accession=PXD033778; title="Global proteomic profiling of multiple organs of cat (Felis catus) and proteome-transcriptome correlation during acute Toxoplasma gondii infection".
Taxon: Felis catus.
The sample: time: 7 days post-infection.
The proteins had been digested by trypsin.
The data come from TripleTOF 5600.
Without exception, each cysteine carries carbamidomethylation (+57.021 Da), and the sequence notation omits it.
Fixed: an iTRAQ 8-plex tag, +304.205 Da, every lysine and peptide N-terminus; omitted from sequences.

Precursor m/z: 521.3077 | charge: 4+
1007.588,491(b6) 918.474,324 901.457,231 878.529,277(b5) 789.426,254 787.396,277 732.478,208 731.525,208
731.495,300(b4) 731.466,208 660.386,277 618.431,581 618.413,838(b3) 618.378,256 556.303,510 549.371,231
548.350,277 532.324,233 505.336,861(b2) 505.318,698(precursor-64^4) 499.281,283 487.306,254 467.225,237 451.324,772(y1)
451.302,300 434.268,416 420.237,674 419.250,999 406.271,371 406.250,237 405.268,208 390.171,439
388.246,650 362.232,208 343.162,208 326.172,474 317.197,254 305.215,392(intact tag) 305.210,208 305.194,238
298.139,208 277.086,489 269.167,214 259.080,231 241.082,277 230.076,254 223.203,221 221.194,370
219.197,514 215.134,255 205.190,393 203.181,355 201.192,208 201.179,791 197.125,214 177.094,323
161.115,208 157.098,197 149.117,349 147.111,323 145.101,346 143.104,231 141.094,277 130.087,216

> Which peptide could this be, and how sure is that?
1. TVLIM(+15.99)ELINNVAK 0.90

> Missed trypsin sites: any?
None were missed.

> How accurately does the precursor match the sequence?
Calc. m/z 521.3168, error -17.4 ppm.

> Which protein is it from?
ATP synthase subunit beta (ATP5F1B, A0ABI7XJT4), residues 213 to 225; number of other genes with the same peptide: 1.

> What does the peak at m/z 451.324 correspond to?
m/z 451.324 is due to y1, that is, the last residue (K), charge 1+.